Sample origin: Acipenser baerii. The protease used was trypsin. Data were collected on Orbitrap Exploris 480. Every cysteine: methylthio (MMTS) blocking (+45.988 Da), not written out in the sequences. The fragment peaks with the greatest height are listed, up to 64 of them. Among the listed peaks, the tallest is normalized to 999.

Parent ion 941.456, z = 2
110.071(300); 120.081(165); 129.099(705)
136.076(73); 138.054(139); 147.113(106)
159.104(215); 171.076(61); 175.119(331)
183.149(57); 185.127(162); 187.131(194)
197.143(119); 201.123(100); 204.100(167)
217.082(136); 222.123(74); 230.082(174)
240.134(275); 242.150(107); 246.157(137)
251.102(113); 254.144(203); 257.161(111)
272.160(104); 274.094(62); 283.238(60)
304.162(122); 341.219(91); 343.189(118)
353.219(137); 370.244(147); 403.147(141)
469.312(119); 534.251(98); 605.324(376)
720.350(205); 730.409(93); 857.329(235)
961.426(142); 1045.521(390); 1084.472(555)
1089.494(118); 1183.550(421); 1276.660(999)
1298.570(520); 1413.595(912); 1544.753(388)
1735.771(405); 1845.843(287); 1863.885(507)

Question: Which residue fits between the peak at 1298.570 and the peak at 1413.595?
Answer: The gap amounts to 115.025; the matching residue is aspartate (D) at residue mass 115.027.

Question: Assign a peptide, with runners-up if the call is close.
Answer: KQLVDDVCSKDETLSR (99%)

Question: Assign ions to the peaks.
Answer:
175.12: y1
240.13: b2-NH3
257.16: b2
341.22: int QLV
353.22: b3-NH3
370.24: b3
469.31: b4
605.32: y5
720.35: y6
1084.47: y9
1183.55: y10
1298.57: y11
1413.60: y12

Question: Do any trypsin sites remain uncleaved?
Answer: The enzyme failed to cut after K1 and K10, giving a count of 2.

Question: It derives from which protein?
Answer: Serum albumin 2 (EOD39_11471, A0A662YVA5, Acipenser ruthenus), residues 320 to 335; it is shared, with other genes numbering 1.

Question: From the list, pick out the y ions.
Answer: y1, y5, y6, y9, y10, y11 and y12.

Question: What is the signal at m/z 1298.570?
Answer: You are looking at y11 at m/z 1298.570, which corresponds to the last 11 residues (DVCSKDETLSR), charge 1+.